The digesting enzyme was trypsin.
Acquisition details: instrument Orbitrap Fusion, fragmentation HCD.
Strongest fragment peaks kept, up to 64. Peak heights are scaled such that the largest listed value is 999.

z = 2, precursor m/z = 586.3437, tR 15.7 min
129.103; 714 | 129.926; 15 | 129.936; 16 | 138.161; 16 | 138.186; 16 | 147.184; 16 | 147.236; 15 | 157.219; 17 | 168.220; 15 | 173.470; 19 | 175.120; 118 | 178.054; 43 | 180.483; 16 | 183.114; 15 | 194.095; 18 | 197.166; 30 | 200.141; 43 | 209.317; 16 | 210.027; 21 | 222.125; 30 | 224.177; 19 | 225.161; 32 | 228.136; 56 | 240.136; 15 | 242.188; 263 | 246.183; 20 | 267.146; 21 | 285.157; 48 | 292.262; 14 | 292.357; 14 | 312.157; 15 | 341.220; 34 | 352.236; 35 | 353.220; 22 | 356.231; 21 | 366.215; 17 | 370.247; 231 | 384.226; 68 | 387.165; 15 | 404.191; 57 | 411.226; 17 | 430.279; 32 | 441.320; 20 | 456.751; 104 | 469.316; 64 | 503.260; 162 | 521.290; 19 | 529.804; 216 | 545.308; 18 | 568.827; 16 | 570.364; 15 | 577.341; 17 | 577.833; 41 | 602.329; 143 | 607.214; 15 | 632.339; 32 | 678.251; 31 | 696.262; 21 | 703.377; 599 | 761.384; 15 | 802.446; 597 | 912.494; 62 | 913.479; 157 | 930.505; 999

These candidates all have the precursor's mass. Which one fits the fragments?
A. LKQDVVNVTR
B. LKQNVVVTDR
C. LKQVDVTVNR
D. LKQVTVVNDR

Option: D; peptide: LKQVTVVNDR. b and y ions that find a matching peak: 6 for A, 6 for B, 8 for C and 12 for D.

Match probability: 99%
What each peak is: 175.120: y1, 404.191: y3, 503.260: y4, 602.329: y5, 703.377: y6, 802.446: y7, 930.505: y8, 529.804: y9++, 242.188: b2, 370.247: b3, 469.316: b4, 570.364: b5, 387.165: y3-NH3, 912.494: y8-H2O, 913.479: y8-NH3, 456.751: y8-H2O++, 521.290: y9-NH3++, 224.177: b2-H2O, 225.161: b2-NH3, 352.236: b3-H2O, 353.220: b3-NH3, 441.320: a4, 577.341: p-H2O++, 577.833: p-NH3++, 200.141: int(QV-CO), 228.136: int(QV), 356.231: int(KQV)
Likely interfering peptide: EDGGHEAPAEESDAIAR, charge 3, m/z 585.26; its peaks: 430.279: y4, 545.308: y5, 632.339: y6, 696.262: b7, 761.384: y7